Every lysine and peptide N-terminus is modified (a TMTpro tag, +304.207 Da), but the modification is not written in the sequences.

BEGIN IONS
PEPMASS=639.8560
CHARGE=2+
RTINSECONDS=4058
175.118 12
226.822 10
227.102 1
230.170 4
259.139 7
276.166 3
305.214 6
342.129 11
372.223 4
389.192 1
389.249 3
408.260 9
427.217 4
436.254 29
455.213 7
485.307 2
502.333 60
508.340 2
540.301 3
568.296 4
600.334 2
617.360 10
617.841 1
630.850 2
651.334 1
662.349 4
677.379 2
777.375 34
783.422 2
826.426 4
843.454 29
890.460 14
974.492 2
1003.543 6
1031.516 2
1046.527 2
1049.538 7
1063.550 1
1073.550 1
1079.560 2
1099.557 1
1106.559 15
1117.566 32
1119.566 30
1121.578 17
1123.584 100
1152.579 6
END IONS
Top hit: MPEDLLTR - high, 99%
Modified residues: only the fixed ones
Formula: C49[13C]7H96N12[15N]2O17S
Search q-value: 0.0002
Measured neutral mass: 1277.697 Da
Residues whose order the peaks leave open: P2-E3
Identified fragments: 175.118 y1, 227.102 int(PE), 259.139 y2-NH3, 276.166 y2, 305.214 tag ion, 342.129 int(PED), 372.223 y3-NH3, 389.249 y3, 408.260 a1, 436.254 b1, 455.213 int(PEDL), 485.307 y4-NH3, 502.333 y4, 568.296 int(PEDLL), 600.334 y5-NH3, 617.360 y5, 630.850 p-H2O^2, 662.349 b3, 777.375 b4, 826.426 y7-NH3, 843.454 y7, 890.460 b5, 1003.543 b6

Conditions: Proteins were proteolysed with trypsin. Acquisition instrument: Orbitrap Fusion Lumos.